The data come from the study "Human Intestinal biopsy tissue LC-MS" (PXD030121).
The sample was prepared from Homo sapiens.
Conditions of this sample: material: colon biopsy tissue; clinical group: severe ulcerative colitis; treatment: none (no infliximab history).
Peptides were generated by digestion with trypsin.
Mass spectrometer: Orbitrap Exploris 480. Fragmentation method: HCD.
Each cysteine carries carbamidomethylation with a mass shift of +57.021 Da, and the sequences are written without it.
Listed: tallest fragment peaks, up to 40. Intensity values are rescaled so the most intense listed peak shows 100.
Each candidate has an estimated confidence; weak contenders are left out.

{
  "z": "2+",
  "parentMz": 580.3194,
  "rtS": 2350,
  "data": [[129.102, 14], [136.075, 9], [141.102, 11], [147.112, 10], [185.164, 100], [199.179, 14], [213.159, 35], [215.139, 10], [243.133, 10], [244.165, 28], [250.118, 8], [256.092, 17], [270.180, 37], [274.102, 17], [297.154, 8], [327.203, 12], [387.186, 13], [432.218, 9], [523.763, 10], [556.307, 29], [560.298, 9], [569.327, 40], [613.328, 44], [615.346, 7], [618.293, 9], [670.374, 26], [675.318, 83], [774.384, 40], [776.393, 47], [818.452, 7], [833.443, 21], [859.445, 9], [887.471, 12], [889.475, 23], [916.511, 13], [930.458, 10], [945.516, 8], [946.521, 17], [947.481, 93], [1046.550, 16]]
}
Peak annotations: 185.16 is a2 | 947.48 is y8 | 569.33 is y5 | 213.16 is b2 | 244.17 is y2 | 670.37 is y6 | 833.44 is y7 | 1046.55 is y9 | 129.10 is y1-H2O | 327.20 is b3 | 930.46 is y8-NH3 | 147.11 is y1 | 136.08 is imm Y
Best hit: IVNYTPDLPK (0.99)
PTMs: none
Precursor mass error: -3.6 ppm
Bonds covered: 7 of 9
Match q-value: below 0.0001
Stretches of unproven order: P6-L8
Likely also present: GSELVGWAEGR, charge 2, m/z 580.79; its peaks: 274.10 is b3 | 387.19 is b4 | 432.22 is y4 | 675.32 is y6 | 774.38 is y7 | 887.47 is y8